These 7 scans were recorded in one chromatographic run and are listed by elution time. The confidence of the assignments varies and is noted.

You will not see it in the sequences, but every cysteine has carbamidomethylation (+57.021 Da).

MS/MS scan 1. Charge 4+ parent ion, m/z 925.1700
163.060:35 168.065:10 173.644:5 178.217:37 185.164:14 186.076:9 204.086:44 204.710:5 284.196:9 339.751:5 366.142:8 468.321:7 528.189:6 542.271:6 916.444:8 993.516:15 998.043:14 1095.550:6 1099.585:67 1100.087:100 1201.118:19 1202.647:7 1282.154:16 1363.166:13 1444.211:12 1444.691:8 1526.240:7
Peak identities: no assignments
First choice: no peptide assigned

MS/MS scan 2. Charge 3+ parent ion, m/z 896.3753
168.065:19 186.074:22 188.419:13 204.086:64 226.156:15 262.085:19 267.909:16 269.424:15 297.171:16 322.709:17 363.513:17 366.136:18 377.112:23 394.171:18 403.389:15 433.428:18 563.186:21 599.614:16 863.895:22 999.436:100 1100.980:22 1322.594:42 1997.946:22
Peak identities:
999.436,Y1^2+
204.086,HexNAc oxonium
377.112,b3
186.074,HexNAc-H2O oxonium
1100.980,Y2^2+
563.186,b4
262.085,b2
168.065,HexNAc-2H2O oxonium
366.136,HexHexNAc oxonium
394.171,y3
226.156,internal-PK
First choice: TCDWLPKPN[Glycan:HexNAc2Hex3]MSASCK
Certainty: very likely
Not ruled out: none found
Chemical formula: C109H175N23O49S3
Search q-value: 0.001
Residues the ladder does not order: T1-C2, L5-A12, S13-K15

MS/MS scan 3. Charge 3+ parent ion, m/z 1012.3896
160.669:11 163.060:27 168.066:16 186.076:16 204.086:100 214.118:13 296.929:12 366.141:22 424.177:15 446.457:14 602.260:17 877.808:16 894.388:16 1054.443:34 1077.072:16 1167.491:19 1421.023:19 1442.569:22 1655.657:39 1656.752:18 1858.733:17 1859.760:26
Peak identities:
204.086,HexNAc oxonium
1655.657,Y0
1054.443,y9
366.141,HexHexNAc oxonium
1442.569,y12
1167.491,y10
1858.733,Y1
602.260,b5
186.076,HexNAc-H2O oxonium
894.388,y8
168.066,HexNAc-2H2O oxonium
214.118,b2
First choice: N[Glycan:HexNAc2Hex6]VCDICTDDLMGSR with an M+1 precursor
Certainty: very likely
Not ruled out: none found
Chemical formula: C115H192N22O66S3
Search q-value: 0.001
Residues the ladder does not order: N1-V2, C3-D4, T7-R14

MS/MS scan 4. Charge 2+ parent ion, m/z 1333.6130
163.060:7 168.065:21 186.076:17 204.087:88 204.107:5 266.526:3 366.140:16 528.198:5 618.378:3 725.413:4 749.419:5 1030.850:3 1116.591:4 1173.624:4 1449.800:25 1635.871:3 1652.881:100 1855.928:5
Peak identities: no assignments
First choice: none found

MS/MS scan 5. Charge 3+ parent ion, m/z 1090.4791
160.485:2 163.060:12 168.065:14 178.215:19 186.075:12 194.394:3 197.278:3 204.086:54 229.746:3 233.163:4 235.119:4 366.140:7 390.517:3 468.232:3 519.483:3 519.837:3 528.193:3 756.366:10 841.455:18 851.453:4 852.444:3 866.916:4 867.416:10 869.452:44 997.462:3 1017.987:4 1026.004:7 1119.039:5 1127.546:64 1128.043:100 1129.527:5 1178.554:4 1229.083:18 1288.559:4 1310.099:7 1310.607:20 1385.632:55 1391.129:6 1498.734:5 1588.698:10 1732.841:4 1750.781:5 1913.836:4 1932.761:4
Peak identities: no assignments
First choice: none found

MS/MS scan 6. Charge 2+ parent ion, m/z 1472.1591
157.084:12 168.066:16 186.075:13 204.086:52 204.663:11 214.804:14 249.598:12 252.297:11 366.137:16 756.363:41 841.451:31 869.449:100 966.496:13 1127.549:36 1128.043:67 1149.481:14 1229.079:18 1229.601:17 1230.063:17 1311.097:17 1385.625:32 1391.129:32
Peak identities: no assignments
First choice: none found

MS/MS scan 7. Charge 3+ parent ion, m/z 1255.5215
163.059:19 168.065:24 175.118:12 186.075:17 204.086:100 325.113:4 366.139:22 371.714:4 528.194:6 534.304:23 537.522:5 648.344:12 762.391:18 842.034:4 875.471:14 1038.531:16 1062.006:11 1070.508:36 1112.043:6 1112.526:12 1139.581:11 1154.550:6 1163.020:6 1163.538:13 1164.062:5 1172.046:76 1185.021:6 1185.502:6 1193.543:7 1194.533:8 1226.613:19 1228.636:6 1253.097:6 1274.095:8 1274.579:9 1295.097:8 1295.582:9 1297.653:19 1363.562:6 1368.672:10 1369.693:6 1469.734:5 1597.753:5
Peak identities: no assignments
First choice: no confident match

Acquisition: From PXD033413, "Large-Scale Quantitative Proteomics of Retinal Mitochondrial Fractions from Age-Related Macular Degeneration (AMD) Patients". The sample was obtained from Homo sapiens. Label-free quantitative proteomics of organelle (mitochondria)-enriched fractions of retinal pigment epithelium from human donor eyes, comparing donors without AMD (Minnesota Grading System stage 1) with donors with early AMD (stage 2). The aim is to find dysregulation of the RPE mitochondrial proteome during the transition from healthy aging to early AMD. Recorded for this sample: material: retinal pigment epithelium, organelle-enriched fraction; clinical group: early AMD (Minnesota Grading System stage 2). The peptides result from digestion with trypsin. Instrument for these spectra: Orbitrap Fusion Lumos.